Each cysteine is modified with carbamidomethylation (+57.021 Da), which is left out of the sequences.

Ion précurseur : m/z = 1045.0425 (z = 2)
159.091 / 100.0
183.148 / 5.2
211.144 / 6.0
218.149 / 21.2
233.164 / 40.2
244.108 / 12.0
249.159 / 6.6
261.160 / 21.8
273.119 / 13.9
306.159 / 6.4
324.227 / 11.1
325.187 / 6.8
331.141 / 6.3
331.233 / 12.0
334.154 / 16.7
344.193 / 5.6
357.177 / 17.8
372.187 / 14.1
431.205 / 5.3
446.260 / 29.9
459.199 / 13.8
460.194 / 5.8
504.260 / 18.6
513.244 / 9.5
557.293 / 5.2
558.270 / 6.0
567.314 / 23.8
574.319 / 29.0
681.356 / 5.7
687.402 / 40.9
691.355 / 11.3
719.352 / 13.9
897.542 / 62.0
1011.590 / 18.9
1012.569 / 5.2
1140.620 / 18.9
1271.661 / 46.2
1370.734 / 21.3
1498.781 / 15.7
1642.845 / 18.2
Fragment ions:
* 218.15 = y(2) +AK
* 331.23 = y(3) +I
* 446.26 = y(4) +D
* 574.32 = y(5) +Q
* 687.40 = y(6) +L
* 897.54 = y(8) +PI
* 1011.59 = y(9) +N
* 1140.62 = y(10) +E
* 1271.66 = y(11) +M
* 1370.73 = y(12) +V
* 1498.78 = y(14) +GA
* 1642.85 = y(16) +GS
* 261.16 = b(2) +IF
* 504.26 = b(4) +WG
* 719.35 = b(7) +SGA
* 557.29 = y(5)-NH3
* 233.16 = a(2)
* 691.36 = a(7)
* 183.15 = internal PI-CO
* 211.14 = internal PI
* 244.11 = internal WG
* 273.12 = internal GSGA
* 306.16 = internal FW-CO
* 324.23 = internal PIL
* 325.19 = internal NPI
* 331.14 = internal WGS
* 334.15 = internal FW
* 357.18 = internal LQD
* 567.31 = internal PILQD
* 159.09 = Imm-W
Candidate: IFWGSGAVMENPILQDIAK
Probability: 99%
PTMs: none
Molecular formula: C96H149N23O27S
Explained intensity: 90%
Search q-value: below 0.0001
Observed mass: 2088.070 Da
Residues the ladder does not order: I1-F2, G6-A7, P12-I13, A18-K19

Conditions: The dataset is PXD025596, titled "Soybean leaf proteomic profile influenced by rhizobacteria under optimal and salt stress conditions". Species of origin: Glycine max. Sample conditions: material: leaf; setting: growth chamber, vermiculite; time: 28 days after planting. The peptides come from proteins digested with trypsin. The data come from Q Exactive HF.